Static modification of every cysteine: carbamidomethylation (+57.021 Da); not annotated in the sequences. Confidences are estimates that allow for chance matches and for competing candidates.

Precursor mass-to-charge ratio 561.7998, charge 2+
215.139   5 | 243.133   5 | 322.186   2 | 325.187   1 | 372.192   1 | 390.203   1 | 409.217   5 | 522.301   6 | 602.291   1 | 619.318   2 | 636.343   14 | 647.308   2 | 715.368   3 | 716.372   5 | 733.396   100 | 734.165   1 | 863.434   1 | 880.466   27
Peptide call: ELFPNLSFR [99%]
Theoretical neutral mass: 1121.5869 Da | Share of listed intensity explained: 96% | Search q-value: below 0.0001 | Taxon: Akkermansia muciniphila | Neutral mass: 1121.585 Da
Assigned peaks: 322.186: y2, 409.217: y3, 522.301: y4, 636.343: y5, 733.396: y6, 880.466: y7, 243.133: b2, 390.203: b3, 619.318: y5-NH3, 716.372: y6-NH3, 863.434: y7-NH3, 372.192: b3-H2O, 215.139: a2, 325.187: internal-PNL

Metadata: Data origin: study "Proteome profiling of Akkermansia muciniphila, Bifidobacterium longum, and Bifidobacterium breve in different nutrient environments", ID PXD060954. The material is from Akkermansia muciniphila ATCC BAA-835. Sample details: strain: ATCC BAA-835; treatment: monoculture; medium: BHI base medium; material: cell pellet; time: 24 h. Protease for the digest: trypsin. Mass spectrometer: timsTOF Pro.